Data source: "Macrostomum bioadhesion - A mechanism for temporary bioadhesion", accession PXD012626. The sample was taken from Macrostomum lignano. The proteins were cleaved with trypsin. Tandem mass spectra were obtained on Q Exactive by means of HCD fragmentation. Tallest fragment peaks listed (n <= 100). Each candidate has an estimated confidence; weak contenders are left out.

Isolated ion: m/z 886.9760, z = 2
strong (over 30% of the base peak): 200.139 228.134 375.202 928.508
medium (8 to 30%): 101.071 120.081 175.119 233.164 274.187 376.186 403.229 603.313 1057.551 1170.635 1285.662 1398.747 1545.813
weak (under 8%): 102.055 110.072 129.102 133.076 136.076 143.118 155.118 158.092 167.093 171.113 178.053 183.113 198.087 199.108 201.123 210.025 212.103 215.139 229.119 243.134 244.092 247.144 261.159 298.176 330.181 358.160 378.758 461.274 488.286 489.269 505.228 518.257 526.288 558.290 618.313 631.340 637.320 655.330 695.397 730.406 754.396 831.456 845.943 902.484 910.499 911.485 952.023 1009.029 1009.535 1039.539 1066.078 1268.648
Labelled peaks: a1 (101.071), imm. E (102.055), imm. F (120.081), y1-NH3 (158.092), int(PT-CO) (171.113), y1 (175.119), int(TV-H2O) (183.113), int(PT) (199.108), a2 (200.139), int(TV) (201.123), int(LE-CO) (215.139), b2 (228.134), int(ID) (229.119), int(FI-CO) (233.164), int(LE) (243.134), int(VF) (247.144), int(FI) (261.159), y2 (274.187), int(PTV) (298.176), int(DLE) (358.160), b3 (375.202), int(FID) (376.186), y3 (403.229), b4 (488.286), int(FIDL) (489.269), y4 (518.257), int(PTVID) (526.288), b5 (603.313), y5 (631.340), int(PTVIDE) (655.330), y6 (730.406), y7 (831.456), y8-H2O (910.499), y8-NH3 (911.485), y8 (928.508), y9-H2O (1039.539), y9 (1057.551), y10 (1170.635), y11 (1285.662), y12 (1398.747), y13 (1545.813)
Matches:
1. [Carbamidomethyl]-AVFIDLEPTVIDEVR (prob. 70%)
2. none of these (prob. 30%)